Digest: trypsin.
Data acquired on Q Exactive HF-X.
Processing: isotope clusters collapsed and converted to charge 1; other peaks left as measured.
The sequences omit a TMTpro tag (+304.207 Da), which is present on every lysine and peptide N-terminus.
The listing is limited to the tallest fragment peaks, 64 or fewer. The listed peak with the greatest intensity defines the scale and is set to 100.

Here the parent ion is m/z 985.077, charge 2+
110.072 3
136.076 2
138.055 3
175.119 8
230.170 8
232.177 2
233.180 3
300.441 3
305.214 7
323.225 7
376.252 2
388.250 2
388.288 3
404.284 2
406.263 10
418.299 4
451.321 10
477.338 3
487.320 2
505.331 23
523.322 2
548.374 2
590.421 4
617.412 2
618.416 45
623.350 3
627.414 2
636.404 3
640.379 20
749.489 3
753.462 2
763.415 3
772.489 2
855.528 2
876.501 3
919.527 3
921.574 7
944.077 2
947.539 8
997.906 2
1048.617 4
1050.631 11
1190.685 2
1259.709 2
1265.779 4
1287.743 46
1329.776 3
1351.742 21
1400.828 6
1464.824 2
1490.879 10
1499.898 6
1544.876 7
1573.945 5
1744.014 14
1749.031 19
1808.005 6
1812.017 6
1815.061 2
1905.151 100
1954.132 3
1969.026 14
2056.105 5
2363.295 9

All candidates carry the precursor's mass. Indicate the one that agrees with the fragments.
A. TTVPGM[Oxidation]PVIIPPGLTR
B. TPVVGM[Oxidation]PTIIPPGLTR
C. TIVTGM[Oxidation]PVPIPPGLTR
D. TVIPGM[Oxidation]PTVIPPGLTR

Candidate D.

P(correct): 0.99
Ion assignments: 175.12 [y1]; 640.38 [y6]; 753.46 [y7]; 1050.63 [y10]; 1351.74 [y13]; 1464.82 [y14]; 406.26 [b1]; 505.33 [b2]; 618.42 [b3]; 772.49 [b5]; 919.53 [b6]; 1329.78 [b10]; 623.35 [y6-NH3]; 1190.69 [y12-CH4SO]; 1287.74 [y13-CH4SO]; 1400.83 [y14-CH4SO]; 1499.90 [y15-CH4SO]; 487.32 [b2-H2O]; 855.53 [b6-CH4SO]; 1265.78 [b10-CH4SO]; 477.34 [a2]; 590.42 [a3]; 305.21 [intact tag]